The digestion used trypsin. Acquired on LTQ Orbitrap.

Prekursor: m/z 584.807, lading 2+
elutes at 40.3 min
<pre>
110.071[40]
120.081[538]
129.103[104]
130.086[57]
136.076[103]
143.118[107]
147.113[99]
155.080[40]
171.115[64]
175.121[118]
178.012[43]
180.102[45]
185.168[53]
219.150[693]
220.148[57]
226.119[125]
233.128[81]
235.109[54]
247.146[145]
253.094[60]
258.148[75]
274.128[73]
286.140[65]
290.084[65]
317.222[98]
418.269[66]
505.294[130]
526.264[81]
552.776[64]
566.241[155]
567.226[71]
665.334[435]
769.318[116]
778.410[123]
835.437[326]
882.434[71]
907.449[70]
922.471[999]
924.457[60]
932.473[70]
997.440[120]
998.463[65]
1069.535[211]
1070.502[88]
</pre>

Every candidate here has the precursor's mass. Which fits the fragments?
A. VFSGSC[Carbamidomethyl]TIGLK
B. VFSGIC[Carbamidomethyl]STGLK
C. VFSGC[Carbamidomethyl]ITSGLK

B, sequence VFSGIC[Carbamidomethyl]STGLK. b and y ions that find a matching peak: 7 for A, 10 for B and 8 for C.

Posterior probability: 0.99
Fragment ions: 922.471 y(9), 219.150 a(2), 120.081 imm. F, 665.334 y(6), 835.437 y(8), 1069.535 y(10), 247.146 b(2), 505.294 y(5), 778.410 y(7), 143.118 int(GI-CO), 129.103 y(1)-H2O, 147.113 y(1), 317.222 y(3), 526.264 y(10)-H2O++, 258.148 int(SGI), 418.269 y(4), 171.115 int(GI), 130.086 y(1)-NH3, 235.109 int(FS)